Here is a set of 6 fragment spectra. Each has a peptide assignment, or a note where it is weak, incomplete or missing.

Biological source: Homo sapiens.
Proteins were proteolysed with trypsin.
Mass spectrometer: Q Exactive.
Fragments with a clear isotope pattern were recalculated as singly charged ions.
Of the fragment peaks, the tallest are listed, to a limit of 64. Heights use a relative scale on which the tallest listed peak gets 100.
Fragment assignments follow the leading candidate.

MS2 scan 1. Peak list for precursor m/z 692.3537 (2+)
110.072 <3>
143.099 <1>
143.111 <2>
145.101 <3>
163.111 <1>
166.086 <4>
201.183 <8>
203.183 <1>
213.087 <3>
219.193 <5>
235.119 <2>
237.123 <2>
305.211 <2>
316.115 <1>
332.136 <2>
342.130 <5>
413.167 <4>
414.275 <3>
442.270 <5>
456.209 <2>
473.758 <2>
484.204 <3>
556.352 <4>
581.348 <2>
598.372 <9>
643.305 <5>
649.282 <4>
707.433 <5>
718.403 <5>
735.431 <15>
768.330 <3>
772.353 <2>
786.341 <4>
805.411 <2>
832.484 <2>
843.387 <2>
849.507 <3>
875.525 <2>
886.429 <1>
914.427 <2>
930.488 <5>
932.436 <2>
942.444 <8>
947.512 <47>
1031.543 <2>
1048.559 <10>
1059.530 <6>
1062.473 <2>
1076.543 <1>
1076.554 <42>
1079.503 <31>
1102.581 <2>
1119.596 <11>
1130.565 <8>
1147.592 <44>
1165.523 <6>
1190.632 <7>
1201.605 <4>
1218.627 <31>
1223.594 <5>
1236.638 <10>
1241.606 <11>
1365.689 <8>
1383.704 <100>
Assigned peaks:
ion	m/z
y1 +F	166.086
y2 +A	237.123
y6	649.282
y7 +H	786.341
y8 +R	942.444
b1 +(+304.21)-H	442.270
b2 +R	598.372
b3 +H	735.431
b4 +P	832.484
b5 +D	947.512
b6 +E	1076.554
b7 +A	1147.592
b8 +A	1218.627
y7-H2O	768.330
b2-NH3	581.348
b3-NH3	718.403
b5-NH3	930.488
b6-NH3	1059.530
b7-NH3	1130.565
b8-NH3	1201.605
a1	414.275
a3	707.433
a6	1048.559
a7	1119.596
a8	1190.632
p	1383.704
internal-PD	213.087
internal-HP	235.119
internal-DEA	316.115
internal-PDE	342.130
internal-PDEA	413.167
internal-PDEAA	484.204
imm H	110.072
cleaved tag	305.211
Call: (+304.21)-HRHPDEAAF [99%]
Modified residues: an iTRAQ 8-plex tag on the N-terminus | Error: -5.0 ppm | Bond coverage: 8 of 8 | Neutral mass: 1382.693 Da | Order not shown by the fragments: none

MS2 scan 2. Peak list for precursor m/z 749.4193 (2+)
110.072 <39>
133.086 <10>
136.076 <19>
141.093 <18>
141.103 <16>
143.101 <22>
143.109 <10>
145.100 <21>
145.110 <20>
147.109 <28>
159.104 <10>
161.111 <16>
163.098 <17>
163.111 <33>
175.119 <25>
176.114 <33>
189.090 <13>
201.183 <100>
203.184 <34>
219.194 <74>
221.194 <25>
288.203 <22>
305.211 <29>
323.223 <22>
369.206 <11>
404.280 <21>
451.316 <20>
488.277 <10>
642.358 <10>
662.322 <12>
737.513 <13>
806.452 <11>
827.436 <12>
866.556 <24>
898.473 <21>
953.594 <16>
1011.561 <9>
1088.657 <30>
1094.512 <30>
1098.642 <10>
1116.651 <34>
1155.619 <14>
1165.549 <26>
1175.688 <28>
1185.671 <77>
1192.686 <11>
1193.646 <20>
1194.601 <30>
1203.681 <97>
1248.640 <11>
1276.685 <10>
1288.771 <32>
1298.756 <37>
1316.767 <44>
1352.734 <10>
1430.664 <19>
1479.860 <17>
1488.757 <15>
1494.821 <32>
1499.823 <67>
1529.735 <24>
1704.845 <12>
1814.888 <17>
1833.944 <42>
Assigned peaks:
ion	m/z
b1 +(+304.21)-K(+304.21)	737.513
b2 +E	866.556
b3 +S	953.594
b4 +Y	1116.651
b5 +S	1203.681
b6 +I	1316.767
b4-H2O	1098.642
b5-H2O	1185.671
b6-H2O	1298.756
a4	1088.657
a5	1175.688
a6	1288.771
imm Y	136.076
cleaved tag	305.211
Call: (+304.21)-K(+304.21)ESYSIY [95%]
Modified residues: an iTRAQ 8-plex tag on the N-terminus and an iTRAQ 8-plex tag on K1 | Error: -6.4 ppm | Bond coverage: 6 of 6 | Neutral mass: 1496.824 Da | Order not shown by the fragments: none

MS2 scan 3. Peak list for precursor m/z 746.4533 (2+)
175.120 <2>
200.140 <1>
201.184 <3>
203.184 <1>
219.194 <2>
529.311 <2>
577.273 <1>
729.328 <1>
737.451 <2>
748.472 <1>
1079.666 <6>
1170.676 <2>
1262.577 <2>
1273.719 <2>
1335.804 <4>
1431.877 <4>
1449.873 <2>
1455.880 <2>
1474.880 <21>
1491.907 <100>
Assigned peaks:
ion	m/z
y1 +R	175.120
y5	529.311
a2	200.140
p-H2O^2+	737.451
p	1491.907
Call: NIFK(+304.21)RPLGSR [60%] / anything else [40%]
Neutral mass: 1490.892 Da

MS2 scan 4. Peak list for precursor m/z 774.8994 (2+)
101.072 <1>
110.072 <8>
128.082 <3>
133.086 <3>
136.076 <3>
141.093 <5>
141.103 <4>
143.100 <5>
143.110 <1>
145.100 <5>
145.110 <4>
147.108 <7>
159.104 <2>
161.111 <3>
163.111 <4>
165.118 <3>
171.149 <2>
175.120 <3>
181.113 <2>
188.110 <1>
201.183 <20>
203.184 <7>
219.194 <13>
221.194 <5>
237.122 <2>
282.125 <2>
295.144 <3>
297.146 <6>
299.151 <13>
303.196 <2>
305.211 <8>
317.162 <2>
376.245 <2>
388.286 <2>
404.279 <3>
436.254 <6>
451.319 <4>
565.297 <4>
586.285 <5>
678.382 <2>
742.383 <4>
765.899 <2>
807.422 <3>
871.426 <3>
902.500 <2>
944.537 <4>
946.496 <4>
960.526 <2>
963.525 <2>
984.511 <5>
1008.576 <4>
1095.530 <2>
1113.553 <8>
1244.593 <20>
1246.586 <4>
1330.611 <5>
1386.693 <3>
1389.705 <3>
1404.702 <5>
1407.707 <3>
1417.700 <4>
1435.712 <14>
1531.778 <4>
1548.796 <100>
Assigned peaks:
ion	m/z
y6	586.285
y7 +R	742.383
y8 +E	871.426
y9 +L	984.511
y10 +E	1113.553
b1 +(+304.21)-M	436.254
b2 +E	565.297
b3 +L	678.382
b4 +E	807.422
b5 +R	963.525
b10	1417.700
b5-NH3	946.496
a10	1389.705
p-H2O^2+	765.899
p	1548.796
cleaved tag	305.211
Call: (+304.21)-MELERPGGNEI [90%]
Modified residues: an iTRAQ 8-plex tag on the N-terminus | Error: -5.0 ppm | Bond coverage: 6 of 10 | Neutral mass: 1547.784 Da | Order not shown by the fragments: P6-E10

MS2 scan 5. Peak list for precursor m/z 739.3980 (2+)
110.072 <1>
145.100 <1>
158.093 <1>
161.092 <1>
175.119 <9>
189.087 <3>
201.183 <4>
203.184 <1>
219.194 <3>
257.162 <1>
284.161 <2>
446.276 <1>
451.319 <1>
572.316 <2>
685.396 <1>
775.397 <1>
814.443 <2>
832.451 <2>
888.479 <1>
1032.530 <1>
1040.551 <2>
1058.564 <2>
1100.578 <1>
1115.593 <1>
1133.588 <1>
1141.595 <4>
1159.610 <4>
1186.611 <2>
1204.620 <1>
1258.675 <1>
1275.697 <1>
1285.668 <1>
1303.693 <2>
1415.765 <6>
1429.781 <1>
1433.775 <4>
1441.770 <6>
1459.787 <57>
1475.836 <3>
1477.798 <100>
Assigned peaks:
ion	m/z
y1 +R	175.119
y4 +TVA	446.276
b3 +(+304.21)-WHM(+15.99)	775.397
b6 +VSA	1032.530
b7 +T	1133.588
b9 +VA	1303.693
y1-NH3	158.093
y7-H2O	685.396
y8-H2O	832.451
b7-H2O	1115.593
b9-H2O	1285.668
a9	1275.697
p	1477.798
imm H	110.072
Call: (+304.21)-WHM(+15.99)VSATVAR [30%] / anything else [70%]
Neutral mass: 1476.781 Da

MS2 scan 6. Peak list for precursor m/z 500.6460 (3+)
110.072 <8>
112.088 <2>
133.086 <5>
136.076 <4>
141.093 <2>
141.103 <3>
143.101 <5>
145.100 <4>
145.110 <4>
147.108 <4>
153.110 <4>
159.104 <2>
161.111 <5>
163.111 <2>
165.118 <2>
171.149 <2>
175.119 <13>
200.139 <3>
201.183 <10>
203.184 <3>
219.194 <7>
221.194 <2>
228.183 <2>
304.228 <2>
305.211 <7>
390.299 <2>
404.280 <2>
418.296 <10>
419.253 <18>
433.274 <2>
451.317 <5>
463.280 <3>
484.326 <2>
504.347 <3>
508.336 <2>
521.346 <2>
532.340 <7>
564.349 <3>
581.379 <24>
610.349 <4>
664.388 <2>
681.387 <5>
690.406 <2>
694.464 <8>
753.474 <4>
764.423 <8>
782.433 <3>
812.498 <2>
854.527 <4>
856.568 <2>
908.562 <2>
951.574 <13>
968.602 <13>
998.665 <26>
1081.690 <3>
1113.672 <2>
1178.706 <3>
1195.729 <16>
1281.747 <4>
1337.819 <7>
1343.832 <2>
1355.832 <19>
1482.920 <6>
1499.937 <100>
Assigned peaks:
ion	m/z
y1 +R	175.119
y8	968.602
y9 +I	1081.690
b1 +(+304.21)-N	419.253
b2 +I	532.340
b7	1113.672
y6-NH3	753.474
y7-NH3	854.527
y8-NH3	951.574
a2	504.347
p	1499.937
imm R-NH3	112.088
cleaved tag	305.211
Call: (+304.21)-NIPTNLRVLR [65%] / anything else [35%]
Neutral mass: 1498.916 Da